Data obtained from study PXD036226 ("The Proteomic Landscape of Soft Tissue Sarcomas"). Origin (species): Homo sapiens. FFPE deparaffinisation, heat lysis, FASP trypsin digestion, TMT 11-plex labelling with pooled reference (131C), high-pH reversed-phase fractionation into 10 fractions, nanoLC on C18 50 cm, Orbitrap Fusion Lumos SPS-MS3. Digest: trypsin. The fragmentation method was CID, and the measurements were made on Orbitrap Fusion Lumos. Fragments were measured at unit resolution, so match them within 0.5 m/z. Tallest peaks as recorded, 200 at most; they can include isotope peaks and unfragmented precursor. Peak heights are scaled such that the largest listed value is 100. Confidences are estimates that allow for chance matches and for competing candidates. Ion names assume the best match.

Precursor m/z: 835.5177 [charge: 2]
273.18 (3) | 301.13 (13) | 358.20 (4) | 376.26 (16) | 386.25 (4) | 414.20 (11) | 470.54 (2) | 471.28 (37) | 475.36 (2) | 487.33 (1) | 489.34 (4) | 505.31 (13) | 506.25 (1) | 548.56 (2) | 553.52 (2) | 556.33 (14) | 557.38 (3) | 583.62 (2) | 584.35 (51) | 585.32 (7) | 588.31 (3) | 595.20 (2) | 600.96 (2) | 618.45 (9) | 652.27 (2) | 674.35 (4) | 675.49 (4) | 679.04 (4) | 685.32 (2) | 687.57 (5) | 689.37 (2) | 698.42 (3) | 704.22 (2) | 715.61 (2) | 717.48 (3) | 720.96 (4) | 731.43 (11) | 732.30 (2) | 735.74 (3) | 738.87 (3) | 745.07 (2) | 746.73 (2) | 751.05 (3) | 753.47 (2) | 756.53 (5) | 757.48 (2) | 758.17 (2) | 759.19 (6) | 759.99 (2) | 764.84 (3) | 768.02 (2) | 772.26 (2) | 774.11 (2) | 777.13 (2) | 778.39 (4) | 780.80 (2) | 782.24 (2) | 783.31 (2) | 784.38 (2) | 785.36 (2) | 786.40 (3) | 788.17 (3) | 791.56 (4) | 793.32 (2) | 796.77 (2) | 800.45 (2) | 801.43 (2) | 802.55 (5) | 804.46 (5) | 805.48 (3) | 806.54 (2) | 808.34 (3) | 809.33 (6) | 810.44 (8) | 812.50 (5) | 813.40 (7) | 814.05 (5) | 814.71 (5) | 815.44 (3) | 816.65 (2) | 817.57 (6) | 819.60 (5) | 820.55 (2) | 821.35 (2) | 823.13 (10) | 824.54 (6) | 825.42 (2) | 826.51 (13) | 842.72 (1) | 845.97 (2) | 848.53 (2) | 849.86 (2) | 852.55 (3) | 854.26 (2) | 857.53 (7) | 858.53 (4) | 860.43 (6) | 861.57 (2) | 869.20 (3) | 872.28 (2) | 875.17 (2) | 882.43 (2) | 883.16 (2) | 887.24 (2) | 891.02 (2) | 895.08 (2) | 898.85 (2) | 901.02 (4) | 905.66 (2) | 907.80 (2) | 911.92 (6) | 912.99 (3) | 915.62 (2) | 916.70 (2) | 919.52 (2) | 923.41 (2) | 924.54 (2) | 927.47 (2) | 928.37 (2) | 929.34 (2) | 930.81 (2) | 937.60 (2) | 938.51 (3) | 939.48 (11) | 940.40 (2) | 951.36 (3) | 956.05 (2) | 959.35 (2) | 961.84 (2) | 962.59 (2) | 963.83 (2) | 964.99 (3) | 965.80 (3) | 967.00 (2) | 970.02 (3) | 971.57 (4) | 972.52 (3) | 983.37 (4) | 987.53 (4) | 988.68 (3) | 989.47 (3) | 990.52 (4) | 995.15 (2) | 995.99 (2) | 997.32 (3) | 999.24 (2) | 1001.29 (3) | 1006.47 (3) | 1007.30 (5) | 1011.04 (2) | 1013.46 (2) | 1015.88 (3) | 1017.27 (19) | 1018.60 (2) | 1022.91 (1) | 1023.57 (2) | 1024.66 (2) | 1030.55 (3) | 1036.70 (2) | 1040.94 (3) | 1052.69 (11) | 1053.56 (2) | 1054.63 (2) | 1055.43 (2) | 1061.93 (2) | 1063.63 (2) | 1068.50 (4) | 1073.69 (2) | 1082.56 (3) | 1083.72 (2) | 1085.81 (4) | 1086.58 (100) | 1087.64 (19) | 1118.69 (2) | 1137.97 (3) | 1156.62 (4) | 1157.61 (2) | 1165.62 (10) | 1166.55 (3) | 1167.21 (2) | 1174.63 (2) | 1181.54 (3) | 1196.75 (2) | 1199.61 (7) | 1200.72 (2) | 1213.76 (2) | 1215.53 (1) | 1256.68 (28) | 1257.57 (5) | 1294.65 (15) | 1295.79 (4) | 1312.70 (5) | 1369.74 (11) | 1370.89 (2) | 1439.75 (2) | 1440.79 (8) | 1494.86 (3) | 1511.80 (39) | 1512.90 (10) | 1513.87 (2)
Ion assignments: 376.26 y1 +K[TMT6plex]; 505.31 y2 +Q[Deamidated]; 618.45 y3 +I; 731.43 y4 +L; 860.43 y5 +E; 1086.58 y7 +PE; 1199.61 y8 +L; 1256.68 y9 +G; 1369.74 y10 +I; 301.13 b1 +[TMT6plex]-A; 414.20 b2 +I; 471.28 b3 +G; 584.35 b4 +L; 810.44 b6 +PE; 939.48 b7 +E; 1052.69 b8 +L; 1165.62 b9 +I; 1294.65 b10 +Q[Deamidated]; 358.20 y1-H2O; 971.57 y6-H2O; 273.18 a1; 386.25 a2; 556.33 a4; 826.51 prec-H2O²⁺; 506.25 y2 iso1; 585.32 b4 iso1; 732.30 y4 iso1; 861.57 y5 iso1; 940.40 b7 iso1; 1053.56 b8 iso1; 1087.64 y7 iso1; 1166.55 b9 iso1; 1200.72 y8 iso1; 1257.57 y9 iso1; 1295.79 b10 iso1; 1370.89 y10 iso1
Likeliest peptide: [TMT6plex]-AIGLPEELIQ[Deamidated]K[TMT6plex] (near certain)
Formula: C71[13C]8H134N14[15N]2O22 | Calculated mass: 1669.0068 Da | Mass error: +8.4 ppm | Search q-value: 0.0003 | Species: Homo sapiens | Order taken from the database: P5-E6